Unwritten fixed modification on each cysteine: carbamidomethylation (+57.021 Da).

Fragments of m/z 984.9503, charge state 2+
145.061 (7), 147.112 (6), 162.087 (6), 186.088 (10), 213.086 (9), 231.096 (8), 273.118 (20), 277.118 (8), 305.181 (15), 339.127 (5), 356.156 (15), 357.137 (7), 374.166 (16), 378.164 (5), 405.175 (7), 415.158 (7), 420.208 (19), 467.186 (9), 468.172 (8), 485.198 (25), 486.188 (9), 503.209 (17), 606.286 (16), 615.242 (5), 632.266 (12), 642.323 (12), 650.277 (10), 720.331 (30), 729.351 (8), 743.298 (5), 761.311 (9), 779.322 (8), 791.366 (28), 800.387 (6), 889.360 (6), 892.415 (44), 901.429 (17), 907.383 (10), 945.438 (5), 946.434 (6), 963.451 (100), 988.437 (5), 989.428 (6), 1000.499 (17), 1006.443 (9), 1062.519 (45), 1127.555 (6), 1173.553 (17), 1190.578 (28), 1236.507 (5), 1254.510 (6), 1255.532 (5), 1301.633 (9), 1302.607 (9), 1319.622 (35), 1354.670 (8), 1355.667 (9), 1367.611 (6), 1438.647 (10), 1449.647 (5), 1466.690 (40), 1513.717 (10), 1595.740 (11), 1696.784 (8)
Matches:
* SGQTEFEQVATANWDSAK | confident, 99%
Calculated mass: 1967.8861 Da | Mass error: -0.0 ppm | Bond coverage: 15 of 17 | Measured neutral mass: 1967.886 Da
Ions assigned:
mz,ion
147.112,y1
305.181,y3
420.208,y4
606.286,y5
720.331,y6
791.366,y7
892.415,y8
963.451,y9
1062.519,y10
1190.578,y11
1319.622,y12
1466.690,y13
1595.740,y14
1696.784,y15
145.061,b2
273.118,b3
374.166,b4
503.209,b5
650.277,b6
779.322,b7
907.383,b8
1006.443,b9
945.438,y9-H2O
946.434,y9-NH3
1173.553,y11-NH3
356.156,b4-H2O
357.137,b4-NH3
485.198,b5-H2O
632.266,b6-H2O
761.311,b7-H2O
889.360,b8-H2O
988.437,b9-H2O
989.428,b9-NH3
186.088,internal GQ
213.086,internal TE-H2O
231.096,internal TE
277.118,internal EF
378.164,internal TEF
405.175,internal FEQ

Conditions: The digest was prepared with trypsin.